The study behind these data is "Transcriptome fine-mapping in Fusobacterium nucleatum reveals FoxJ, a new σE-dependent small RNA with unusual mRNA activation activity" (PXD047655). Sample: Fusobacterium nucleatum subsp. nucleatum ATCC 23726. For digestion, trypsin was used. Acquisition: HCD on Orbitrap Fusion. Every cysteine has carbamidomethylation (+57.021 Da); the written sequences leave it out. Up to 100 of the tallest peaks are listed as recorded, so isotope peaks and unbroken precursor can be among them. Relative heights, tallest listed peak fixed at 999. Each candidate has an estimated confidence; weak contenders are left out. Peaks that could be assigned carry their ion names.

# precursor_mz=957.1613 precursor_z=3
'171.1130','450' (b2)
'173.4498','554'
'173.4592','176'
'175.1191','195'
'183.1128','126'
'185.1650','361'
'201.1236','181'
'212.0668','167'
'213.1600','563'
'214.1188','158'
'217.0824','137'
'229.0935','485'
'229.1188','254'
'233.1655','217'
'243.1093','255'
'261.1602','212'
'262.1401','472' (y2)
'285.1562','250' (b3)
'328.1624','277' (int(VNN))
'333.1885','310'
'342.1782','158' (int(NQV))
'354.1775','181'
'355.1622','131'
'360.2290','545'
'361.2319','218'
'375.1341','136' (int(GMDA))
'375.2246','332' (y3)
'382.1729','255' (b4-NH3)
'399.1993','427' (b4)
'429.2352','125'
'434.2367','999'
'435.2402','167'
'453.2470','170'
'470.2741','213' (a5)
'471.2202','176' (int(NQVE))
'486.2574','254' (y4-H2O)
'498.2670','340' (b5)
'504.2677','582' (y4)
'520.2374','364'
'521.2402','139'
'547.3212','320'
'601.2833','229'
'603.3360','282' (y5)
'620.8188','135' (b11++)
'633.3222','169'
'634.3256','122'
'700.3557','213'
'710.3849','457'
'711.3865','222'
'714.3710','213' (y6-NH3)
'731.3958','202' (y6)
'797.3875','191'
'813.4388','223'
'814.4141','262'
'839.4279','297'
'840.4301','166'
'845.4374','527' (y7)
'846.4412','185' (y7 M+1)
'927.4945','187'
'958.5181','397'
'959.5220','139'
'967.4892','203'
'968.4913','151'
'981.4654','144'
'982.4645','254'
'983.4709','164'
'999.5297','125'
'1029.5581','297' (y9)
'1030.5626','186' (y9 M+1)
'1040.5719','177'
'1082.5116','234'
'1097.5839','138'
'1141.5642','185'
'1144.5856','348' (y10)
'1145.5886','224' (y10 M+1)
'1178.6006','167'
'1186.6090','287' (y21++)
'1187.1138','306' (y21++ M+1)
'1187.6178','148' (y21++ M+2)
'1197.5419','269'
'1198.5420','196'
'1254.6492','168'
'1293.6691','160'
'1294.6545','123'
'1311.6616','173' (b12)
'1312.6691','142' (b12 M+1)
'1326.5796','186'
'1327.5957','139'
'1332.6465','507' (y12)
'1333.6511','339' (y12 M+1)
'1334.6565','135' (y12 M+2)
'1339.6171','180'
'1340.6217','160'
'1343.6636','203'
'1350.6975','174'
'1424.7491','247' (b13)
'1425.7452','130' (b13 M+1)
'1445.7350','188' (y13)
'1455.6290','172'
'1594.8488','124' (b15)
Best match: AVNNVNTEIREALLGMDALNQVEIDK [99%]
Modified residues: none | Formula: C121H205N35O43S | Calculated mass: 2868.4651 Da | Explained intensity: 39% | Bond coverage: 17 of 25 | Measured neutral mass: 2868.462 Da | Residues whose order the peaks leave open: A1-V2, N6-E11, A18-L19, D25-K26
Further peaks fit a co-eluting peptide: VGDTVEVLITGLSEEEDDQEYITASR [z=3] - y1 175.1191, y3 333.1885, y4 434.2367, y5 547.3212, b6 601.2833, b7 700.3557, y6 710.3849, b8 813.4388, y7 839.4279, y8 967.4892, y9 1082.5116, y10 1197.5419, y11 1326.5796, y12 1455.6290